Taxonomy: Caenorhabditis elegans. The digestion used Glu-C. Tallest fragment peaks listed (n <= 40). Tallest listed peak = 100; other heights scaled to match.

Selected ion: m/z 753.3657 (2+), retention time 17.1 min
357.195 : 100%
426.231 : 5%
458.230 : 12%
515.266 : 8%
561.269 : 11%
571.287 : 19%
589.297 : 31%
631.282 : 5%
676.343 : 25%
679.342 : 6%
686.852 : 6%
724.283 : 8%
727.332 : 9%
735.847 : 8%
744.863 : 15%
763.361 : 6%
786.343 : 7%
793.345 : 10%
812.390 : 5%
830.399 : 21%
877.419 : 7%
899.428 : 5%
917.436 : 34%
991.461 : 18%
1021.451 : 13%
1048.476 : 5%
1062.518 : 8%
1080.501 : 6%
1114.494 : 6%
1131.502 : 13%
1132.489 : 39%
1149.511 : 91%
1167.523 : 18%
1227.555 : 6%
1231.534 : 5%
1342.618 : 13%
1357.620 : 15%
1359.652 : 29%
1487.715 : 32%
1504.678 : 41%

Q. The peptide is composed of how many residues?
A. Peptide length = 15 residues.

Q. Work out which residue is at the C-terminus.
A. Leucine or isoleucine, L/I.

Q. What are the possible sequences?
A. GAPLSYSSNNGTPQI
Conf.: 0.99

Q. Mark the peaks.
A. b5 426.231, b6-H2O 571.287, b6 589.297, b7 676.343, precursor-NH3 2+ 744.863, b8 763.361, y8-H2O 812.390, y8 830.399, b9 877.419, y9-H2O 899.428, y9 917.436, b10 991.461, b11 1048.476, y10 1080.501, b12-H2O 1131.502, b12-NH3 1132.489, b12 1149.511, y11 1167.523, b14-NH3 1357.620, y13-H2O 1359.652

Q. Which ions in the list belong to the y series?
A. y8, y9, y10 and y11.

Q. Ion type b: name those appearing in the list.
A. b5, b6, b7, b8, b9, b10, b11 and b12.